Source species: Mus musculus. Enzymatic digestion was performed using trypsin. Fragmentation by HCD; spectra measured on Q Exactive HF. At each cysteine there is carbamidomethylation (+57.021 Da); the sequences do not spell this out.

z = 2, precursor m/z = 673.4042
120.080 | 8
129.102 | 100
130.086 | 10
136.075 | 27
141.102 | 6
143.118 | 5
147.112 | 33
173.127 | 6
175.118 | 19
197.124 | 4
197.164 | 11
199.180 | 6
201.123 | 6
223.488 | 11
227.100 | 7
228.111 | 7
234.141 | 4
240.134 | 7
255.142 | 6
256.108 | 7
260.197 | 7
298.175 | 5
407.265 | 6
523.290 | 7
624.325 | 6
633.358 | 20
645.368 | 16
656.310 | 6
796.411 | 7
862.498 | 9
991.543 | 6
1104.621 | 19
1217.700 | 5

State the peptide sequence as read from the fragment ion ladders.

The precursor ion at m/z 673.4042 carries charge 2+, so its neutral mass is 1344.794 Da.

The y ions, taken from the C-terminus, build up from water plus a proton (19.018):
y1 147.112: +128.094 = K
y2 260.197: +113.085 = L/I
y3 407.265: +147.068 = F
y5 633.358: +226.093 = a gap that could be E + P
y7 862.498: +229.140 = a gap that could be K + T
y8 991.543: +129.045 = E
y9 1104.621: +113.078 = L/I
y10 1217.700: +113.079 = L/I
Subtracting the last y ion from MH+: 128.10 = K

These singly charged ions give only part of the sequence: KLLE[gap 229.140][gap 226.093]FLK. Read L as L or I.

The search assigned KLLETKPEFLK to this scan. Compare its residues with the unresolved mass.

Gap 229.140 -> TK (229.143)
Gap 226.093 -> PE (226.095)
Calculated mass 1344.802 Da; observed 1344.794 Da.

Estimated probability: 0.99
Fragment assignments:
* 120.080 = F immonium
* 129.102 = y1-H2O+
* 130.086 = y1-NH3+
* 147.112 = y1+
* 260.197 = y2+
* 407.265 = y3+
* 633.358 = y5+
* 862.498 = y7+
* 991.543 = y8+
* 1104.621 = y9+
* 1217.700 = y10+